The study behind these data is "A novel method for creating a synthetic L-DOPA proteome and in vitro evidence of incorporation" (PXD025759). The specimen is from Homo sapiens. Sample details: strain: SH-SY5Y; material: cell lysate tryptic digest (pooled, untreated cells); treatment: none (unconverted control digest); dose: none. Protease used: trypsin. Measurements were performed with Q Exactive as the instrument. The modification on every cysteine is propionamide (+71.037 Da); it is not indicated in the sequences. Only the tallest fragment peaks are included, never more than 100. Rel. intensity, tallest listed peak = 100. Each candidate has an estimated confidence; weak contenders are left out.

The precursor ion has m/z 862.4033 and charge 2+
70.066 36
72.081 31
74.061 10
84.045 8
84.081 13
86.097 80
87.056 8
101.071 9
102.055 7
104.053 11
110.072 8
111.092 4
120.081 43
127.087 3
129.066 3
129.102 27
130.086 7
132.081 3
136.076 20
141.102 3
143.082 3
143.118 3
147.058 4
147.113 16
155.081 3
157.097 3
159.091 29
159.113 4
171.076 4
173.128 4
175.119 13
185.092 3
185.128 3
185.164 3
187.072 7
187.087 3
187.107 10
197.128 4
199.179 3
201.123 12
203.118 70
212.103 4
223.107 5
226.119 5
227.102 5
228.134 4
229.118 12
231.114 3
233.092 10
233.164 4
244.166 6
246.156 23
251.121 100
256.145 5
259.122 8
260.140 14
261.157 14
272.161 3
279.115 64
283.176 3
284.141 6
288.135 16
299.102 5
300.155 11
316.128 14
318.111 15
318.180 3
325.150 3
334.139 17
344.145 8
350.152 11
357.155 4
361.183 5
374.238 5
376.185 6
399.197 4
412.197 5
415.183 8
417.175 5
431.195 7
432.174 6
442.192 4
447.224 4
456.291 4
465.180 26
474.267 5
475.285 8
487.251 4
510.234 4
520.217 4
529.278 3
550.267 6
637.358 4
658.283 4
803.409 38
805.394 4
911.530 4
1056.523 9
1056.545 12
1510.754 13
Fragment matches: 251.121 is a2, 86.097 is imm. L/I, 279.115 is b2, 120.081 is imm. F, 803.409 is y7, 70.066 is imm. P, 129.102 is y1-H2O, 465.180 is b4, 147.113 is y1, 318.111 is internal MAD, 261.157 is y2, 84.081 is imm. K-NH3, 350.152 is b3, 300.155 is internal ADI, 104.053 is imm. M, 74.061 is imm. T, 415.183 is internal ADID, 87.056 is imm. N, 344.145 is internal DID, 475.285 is y4, 431.195 is internal MADI, 130.086 is y1-NH3, 374.238 is y3
Assignment: FMADIDLDPGCTLNK
Confidence: 99%
PTMs: only the fixed ones
Monoisotopic mass: 1722.7957 Da
Share of listed intensity explained: 49%
Species: Homo sapiens
Precursor neutral mass: 1722.792 Da